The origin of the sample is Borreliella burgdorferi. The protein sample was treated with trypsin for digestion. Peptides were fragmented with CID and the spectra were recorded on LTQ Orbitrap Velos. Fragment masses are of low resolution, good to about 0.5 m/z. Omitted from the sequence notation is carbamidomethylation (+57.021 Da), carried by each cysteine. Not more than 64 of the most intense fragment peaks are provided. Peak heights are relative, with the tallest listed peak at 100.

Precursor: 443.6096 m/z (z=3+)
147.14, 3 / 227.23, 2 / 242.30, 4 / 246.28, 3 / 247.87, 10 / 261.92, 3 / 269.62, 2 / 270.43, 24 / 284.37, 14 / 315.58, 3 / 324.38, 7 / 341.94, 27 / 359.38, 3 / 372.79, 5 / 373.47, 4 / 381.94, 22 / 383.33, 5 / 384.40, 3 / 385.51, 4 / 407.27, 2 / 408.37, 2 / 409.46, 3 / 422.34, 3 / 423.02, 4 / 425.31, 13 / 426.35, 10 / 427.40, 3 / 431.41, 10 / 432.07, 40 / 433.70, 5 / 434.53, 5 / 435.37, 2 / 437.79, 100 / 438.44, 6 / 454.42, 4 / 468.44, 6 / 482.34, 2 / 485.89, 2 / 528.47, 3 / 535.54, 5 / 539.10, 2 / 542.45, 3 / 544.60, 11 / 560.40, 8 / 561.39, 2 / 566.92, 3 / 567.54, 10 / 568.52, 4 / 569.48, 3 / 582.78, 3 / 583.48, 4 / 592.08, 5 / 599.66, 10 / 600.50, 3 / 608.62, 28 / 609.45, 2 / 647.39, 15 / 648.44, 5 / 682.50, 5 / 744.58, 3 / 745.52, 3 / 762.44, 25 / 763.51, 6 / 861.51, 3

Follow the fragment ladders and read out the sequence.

Precursor neutral mass is 1327.807 Da (m/z 443.6096, charge state 3+).

In the y series, reading runs from the C-terminus and begins at water plus a proton (19.018):
y1 147.14: +128.12 = K/Q
y2 246.28: +99.14 = V
y3 359.38: +113.10 = L/I
y5 560.40: +201.02 = a gap that fits N + S (order open)
y6 647.39: +86.99 = S
y7 762.44: +115.05 = D
y8 861.51: +99.07 = V
Whole peptide (MH+) minus the last y ion: 467.30 = residues left unassigned

b series (read from the N-terminus; start 1.007, a proton):
b2 242.30: +241.29 = a gap that fits K/Q + L/I (order open)
b4 468.44: +226.14 = a gap that fits E + P, or L/I + L/I (order open)
b5 567.54: +99.10 = V
b6 682.50: +114.96 = D

From these steps alone: (241.29 Da)(226.14 Da)VDS(201.02 Da)LV(K/Q). I and L are not distinguished.

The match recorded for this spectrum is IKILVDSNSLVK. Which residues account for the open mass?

- IK: calculated 241.179, observed 241.29
- IL: calculated 226.168, observed 226.14
- NS: calculated 201.075, observed 201.02
Its calculated mass is 1327.808 Da, and the precursor gives 1327.807.

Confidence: high
Interpreted peaks:
147.14: y1
242.30: b2
246.28: y2
284.37: b5^2
324.38: y6^2
341.94: b6^2
359.38: y3
381.94: y7^2
431.41: y8^2
437.79: prec-H2O^3
468.44: b4
485.89: b9^2
544.60: y10^2
560.40: y5
561.39: y5 iso1
567.54: b5
568.52: b5 iso1
592.08: b11^2
599.66: y11-H2O^2
608.62: y11^2
647.39: y6
648.44: y6 iso1
682.50: b6
762.44: y7
763.51: y7 iso1
861.51: y8